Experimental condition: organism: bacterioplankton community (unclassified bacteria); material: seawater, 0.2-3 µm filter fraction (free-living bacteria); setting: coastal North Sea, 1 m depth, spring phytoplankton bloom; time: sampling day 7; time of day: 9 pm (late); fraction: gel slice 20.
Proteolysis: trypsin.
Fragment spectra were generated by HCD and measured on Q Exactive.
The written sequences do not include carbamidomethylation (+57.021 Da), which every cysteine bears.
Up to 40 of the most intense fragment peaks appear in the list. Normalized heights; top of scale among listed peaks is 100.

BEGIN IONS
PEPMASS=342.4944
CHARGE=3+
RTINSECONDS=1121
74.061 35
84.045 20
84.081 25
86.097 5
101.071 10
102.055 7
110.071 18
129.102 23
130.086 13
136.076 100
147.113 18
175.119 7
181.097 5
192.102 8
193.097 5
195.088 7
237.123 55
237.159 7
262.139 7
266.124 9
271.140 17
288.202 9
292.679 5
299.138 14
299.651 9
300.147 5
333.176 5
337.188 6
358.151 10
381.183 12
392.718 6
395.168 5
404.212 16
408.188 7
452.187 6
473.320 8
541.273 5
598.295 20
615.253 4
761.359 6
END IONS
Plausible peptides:
#1 TYYGHAADK: almost certain
Mods: none
Formula: C46H64N12O15
Precursor error: -0.0 ppm
Share of listed intensity explained: 74%
Cleavages seen: 7 of 8
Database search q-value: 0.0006
Order taken from the database: T1-Y2
Fragment assignments: y1 147.113; y1^2 74.061; y2 262.139; y3 333.176; y4 404.212; y5 541.273; y5^2 271.140; y6 598.295; y6^2 299.651; y7 761.359; y7^2 381.183; y1-H2O 129.102; y1-NH3 130.086; a2 237.123; int. GH 195.088; int. GHA 266.124; int. YGH 358.151; int. HAAD 395.168; immonium K-NH3 84.081; immonium H 110.071; immonium Y 136.076